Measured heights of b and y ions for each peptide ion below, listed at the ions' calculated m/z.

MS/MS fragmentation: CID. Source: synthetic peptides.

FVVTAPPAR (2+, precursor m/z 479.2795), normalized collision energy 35
    220.6344[2] (y_4^2)
    247.1441[27] (b_2)
    346.2125[17] (b_3)
    356.2110[14] (y_7^2)
    440.2616[100] (y_4)
    447.2602[11] (b_4)
    511.2987[20] (y_5)
    518.2973[50] (b_5)
    612.3464[38] (y_6)
    615.3501[1] (b_6)
    711.4148[54] (y_7)
    712.4028[14] (b_7)

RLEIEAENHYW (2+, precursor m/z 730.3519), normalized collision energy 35
    368.1605[9] (y_2)
    399.2350[4] (b_3)
    505.2194[3] (y_3)
    512.3191[3] (b_4)
    546.7753[100] (b_9^2)
    619.2623[17] (y_4)
    628.3069[80] (b_10^2)
    641.3617[10] (b_5)
    712.3988[22] (b_6)
    819.3420[4] (y_6)
    841.4414[16] (b_7)
    955.4843[32] (b_8)
    1061.4686[2] (y_8)
    1092.5432[23] (b_9)

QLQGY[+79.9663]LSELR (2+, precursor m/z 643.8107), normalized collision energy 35
    242.1499[6] (b_2)
    288.2030[36] (y_2)
    370.2085[7] (b_3)
    417.2456[28] (y_3)
    427.2299[2] (b_4)
    430.6993[2] (y_6^2)
    459.2101[3] (y_7^2)
    504.2776[53] (y_4)
    523.2393[46] (y_8^2)
    579.7814[5] (y_9^2)
    617.3617[88] (y_5)
    670.2596[2] (b_5)
    783.3437[3] (b_6)
    860.3914[18] (y_6)
    870.3757[1] (b_7)
    917.4128[100] (y_7)
    999.4183[7] (b_8)
    1045.4714[8] (y_8)
    1112.5023[4] (b_9)
    1158.5554[2] (y_9)

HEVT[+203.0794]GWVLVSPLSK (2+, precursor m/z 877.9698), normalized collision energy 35
    267.1088[23] (b_2)
    347.2289[3] (y_3)
    366.1772[24] (b_3)
    444.2816[55] (y_4)
    506.7404[2] (b_7^2)
    531.3137[100] (y_5)
    612.8166[2] (b_9^2)
    630.3821[29] (y_6)
    670.3043[4] (b_4)
    727.3257[2] (b_5)
    743.4662[54] (y_7)
    744.9191[18] (y_12^2)
    761.4010[2] (b_12^2)
    804.9171[2] (b_13^2)
    809.4404[39] (y_13^2)
    842.5346[37] (y_8)
    913.4050[2] (b_6)
    1012.4734[7] (b_7)
    1028.6139[18] (y_9)
    1085.6354[38] (y_10)
    1125.5575[6] (b_8)
    1224.6259[31] (b_9)
    1311.6580[13] (b_10)
    1389.7625[15] (y_11)
    1488.8308[27] (y_12)
    1521.7948[3] (b_12)
    1608.8268[2] (b_13)
    1617.8734[5] (y_13)

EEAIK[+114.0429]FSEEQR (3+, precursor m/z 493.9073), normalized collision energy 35
    175.1190[1] (y_1)
    259.0925[1] (b_2)
    303.1775[7] (y_2)
    398.1852[36] (y_6^2)
    432.2201[25] (y_3)
    443.2137[2] (b_4)
    460.2296[1] (b_7^2)
    519.2542[100] (y_7^2)
    561.2627[37] (y_4)
    575.7962[12] (y_8^2)
    589.2722[2] (b_9^2)
    611.3148[18] (y_9^2)
    648.2947[28] (y_5)
    795.3632[8] (y_6)

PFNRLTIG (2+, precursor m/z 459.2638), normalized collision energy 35
    189.1234[21] (y_2)
    245.1284[18] (b_2)
    258.1399[3] (b_4^2)
    280.1818[1] (y_5^2)
    290.1711[5] (y_3)
    314.6819[14] (b_5^2)
    337.2032[3] (y_6^2)
    359.1714[6] (b_3)
    365.2057[100] (b_6^2)
    403.2551[8] (y_4)
    410.7374[6] (y_7^2)
    421.7478[91] (b_7^2)
    515.2725[16] (b_4)
    559.3562[8] (y_5)
    628.3566[30] (b_5)
    673.3992[75] (y_6)
    729.4042[99] (b_6)
    820.4676[29] (y_7)
    842.4883[2] (b_7)

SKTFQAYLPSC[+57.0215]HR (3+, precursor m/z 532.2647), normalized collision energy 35
    175.1190[2] (y_1)
    216.1343[7] (b_2)
    312.1779[2] (y_2)
    328.6503[54] (y_5^2)
    385.1923[9] (y_6^2)
    413.7083[8] (b_7^2)
    466.7240[2] (y_7^2)
    470.2504[6] (b_8^2)
    472.2085[7] (y_3)
    502.2426[4] (y_8^2)
    518.7767[1] (b_9^2)
    559.2405[12] (y_4)
    566.2719[2] (y_9^2)
    592.3090[2] (b_5)
    639.8060[6] (y_10^2)
    656.2933[100] (y_5)
    663.3461[7] (b_6)
    690.3299[36] (y_11^2)
    710.8375[2] (b_12^2)
    769.3774[7] (y_6)
    826.4094[24] (b_7)
    932.4407[2] (y_7)
    939.4935[17] (b_8)

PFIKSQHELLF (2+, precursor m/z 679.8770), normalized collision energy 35
    245.1284[6] (b_2)
    279.1703[2] (y_2)
    358.2125[3] (b_3)
    437.2269[1] (y_7^2)
    484.2534[4] (b_8^2)
    486.3075[16] (b_4)
    521.2970[2] (y_4)
    540.7955[33] (b_9^2)
    557.8164[3] (y_9^2)
    573.3395[2] (b_5)
    597.3375[100] (b_10^2)
    631.3506[5] (y_10^2)
    658.3559[12] (y_5)
    701.3981[1] (b_6)
    838.4570[4] (b_7)
    873.4465[4] (y_7)
    967.4996[4] (b_8)
    1001.5414[3] (y_8)
    1080.5836[5] (b_9)
    1114.6255[3] (y_9)
    1193.6677[2] (b_10)

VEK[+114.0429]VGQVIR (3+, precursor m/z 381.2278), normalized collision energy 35
    175.1190[7] (y_1)
    194.1394[3] (y_3^2)
    229.1183[24] (b_2)
    236.1317[2] (b_3^2)
    258.1686[4] (y_4^2)
    285.6659[14] (b_4^2)
    286.6794[12] (y_5^2)
    288.2030[33] (y_2)
    314.1767[12] (b_5^2)
    336.2136[5] (y_6^2)
    387.2714[47] (y_3)
    427.7402[13] (b_7^2)
    457.2825[100] (y_7^2)
    471.2562[7] (b_3)
    484.2822[2] (b_8^2)
    515.3300[19] (y_4)
    521.8038[17] (y_8^2)
    570.3246[14] (b_4)
    572.3515[25] (y_5)
    627.3461[4] (b_5)
    671.4199[1] (y_6)
    755.4046[4] (b_6)

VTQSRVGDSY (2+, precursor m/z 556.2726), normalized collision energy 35
    182.0812[11] (y_1)
    201.1234[16] (b_2)
    269.1132[29] (y_2)
    329.1819[4] (b_3)
    348.6692[2] (y_6^2)
    384.1401[7] (y_3)
    392.1852[1] (y_7^2)
    416.2140[13] (b_4)
    422.2196[3] (b_8^2)
    441.1616[9] (y_4)
    456.2145[67] (y_8^2)
    465.7356[39] (b_9^2)
    506.7383[61] (y_9^2)
    540.2300[58] (y_5)
    572.3151[82] (b_5)
    671.3835[73] (b_6)
    696.3311[22] (y_6)
    728.4050[28] (b_7)
    783.3632[78] (y_7)
    843.4319[46] (b_8)
    911.4218[100] (y_8)
    930.4639[29] (b_9)
    1012.4694[12] (y_9)